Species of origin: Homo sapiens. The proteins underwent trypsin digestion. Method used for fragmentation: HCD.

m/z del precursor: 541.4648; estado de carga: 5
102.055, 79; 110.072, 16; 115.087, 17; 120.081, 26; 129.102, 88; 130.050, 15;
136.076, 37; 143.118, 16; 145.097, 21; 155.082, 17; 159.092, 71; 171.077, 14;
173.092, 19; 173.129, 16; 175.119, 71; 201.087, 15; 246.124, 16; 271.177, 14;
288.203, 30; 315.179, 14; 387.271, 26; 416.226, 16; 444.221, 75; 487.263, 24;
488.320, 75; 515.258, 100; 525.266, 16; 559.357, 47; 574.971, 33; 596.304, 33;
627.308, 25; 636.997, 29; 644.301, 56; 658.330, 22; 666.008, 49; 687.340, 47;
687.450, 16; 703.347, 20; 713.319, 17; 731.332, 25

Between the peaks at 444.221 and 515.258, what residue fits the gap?
Gap 71.037: alanine (A), residue mass 71.037.

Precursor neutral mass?
2702.288 Da. Working: subtract the proton mass 1.00728 from the m/z, then multiply by 5.

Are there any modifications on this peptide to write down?
Yes, carbamidomethylation on C13 and oxidation on M16.

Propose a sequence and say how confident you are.
1. SRAEAESWYRSKC[+57.0215]EEM[+15.9949]KATVIR | 0.99

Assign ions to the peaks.
b5 at 515.258; imm E at 102.055; b4 at 444.221; y4 at 488.320; imm W at 159.092; y1 at 175.119; b6 at 644.301; y5 at 559.357; y16+++ at 687.340; imm Y at 136.076; y14+++ at 596.304; y2 at 288.203; y3 at 387.271; b7 at 731.332; a5 at 487.263; y15+++ at 658.330; int. AT-CO at 145.097; int. AT at 173.092; int. AT-H2O at 155.082; b7-H2O at 713.319; y6 at 687.450; a4 at 416.226; int. AE at 201.087; y2-NH3 at 271.177; b3 at 315.179